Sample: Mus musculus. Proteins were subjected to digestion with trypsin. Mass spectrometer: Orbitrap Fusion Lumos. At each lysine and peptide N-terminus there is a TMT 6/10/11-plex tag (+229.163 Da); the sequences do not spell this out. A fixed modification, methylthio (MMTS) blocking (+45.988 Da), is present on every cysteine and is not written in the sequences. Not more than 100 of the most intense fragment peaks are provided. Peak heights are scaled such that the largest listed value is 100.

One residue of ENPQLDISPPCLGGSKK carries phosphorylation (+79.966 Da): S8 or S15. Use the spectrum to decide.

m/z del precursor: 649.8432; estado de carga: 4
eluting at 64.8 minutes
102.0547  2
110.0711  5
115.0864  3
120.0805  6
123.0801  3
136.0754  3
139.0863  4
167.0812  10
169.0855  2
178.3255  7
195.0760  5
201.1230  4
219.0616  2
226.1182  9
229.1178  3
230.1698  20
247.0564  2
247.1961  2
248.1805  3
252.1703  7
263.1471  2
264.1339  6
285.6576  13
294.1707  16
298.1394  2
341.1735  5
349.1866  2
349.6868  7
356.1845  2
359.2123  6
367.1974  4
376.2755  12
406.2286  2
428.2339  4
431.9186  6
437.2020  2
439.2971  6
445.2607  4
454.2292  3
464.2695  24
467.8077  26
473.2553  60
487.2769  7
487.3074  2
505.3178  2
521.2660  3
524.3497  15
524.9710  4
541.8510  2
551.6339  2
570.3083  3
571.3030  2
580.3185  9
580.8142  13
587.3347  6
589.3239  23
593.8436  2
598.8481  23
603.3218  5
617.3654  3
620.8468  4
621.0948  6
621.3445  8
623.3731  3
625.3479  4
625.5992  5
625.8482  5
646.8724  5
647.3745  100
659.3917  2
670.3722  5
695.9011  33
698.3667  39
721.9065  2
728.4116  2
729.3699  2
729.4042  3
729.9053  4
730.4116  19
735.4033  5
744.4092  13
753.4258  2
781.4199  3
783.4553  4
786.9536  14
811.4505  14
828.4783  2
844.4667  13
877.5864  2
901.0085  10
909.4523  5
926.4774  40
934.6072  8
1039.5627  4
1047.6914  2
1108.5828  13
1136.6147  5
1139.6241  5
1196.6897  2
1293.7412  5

ion(s): y5^2 at 467.8077, y8^2 at 647.3745 and y9^2 at 695.9011 | fits: S8 | does not fit: S15. The modification lies on S8, hence ENPQLDIS[Phospho]PPCLGGSKK.

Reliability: 0.99
Ion assignments:
E immonium 102.0547
int(LD-CO) 201.1230
int(PC-CO) 219.0616
int(PQ) 226.1182
int(LD) 229.1178
cleaved tag 230.1698
int(PC) 247.0564
b1 359.2123
y1 376.2755
y8^3 431.9186
y4^2 439.2971
a2 445.2607
int(PQLD) 454.2292
y9^3 464.2695
y5^2 467.8077
b2 473.2553
y6^2 524.3497
b3 570.3083
y7^2 598.8481
precursor-H3PO4^4 625.3479
precursor-H3PO4^4 iso1 625.5992
precursor-H3PO4^4 iso2 625.8482
y8^2 647.3745
a4 670.3722
y9^2 695.9011
b4 698.3667
y10-H3PO4^2 730.4116
a5 783.4553
y11-H3PO4^2 786.9536
b5 811.4505
y12-H3PO4^2 844.4667
y4 877.5864
y13-H3PO4^2 901.0085
b6-NH3 909.4523
b6 926.4774
y5 934.6072
b7 1039.5627
y6 1047.6914
b8-H3PO4 1108.5828
y7 1196.6897
y8 1293.7412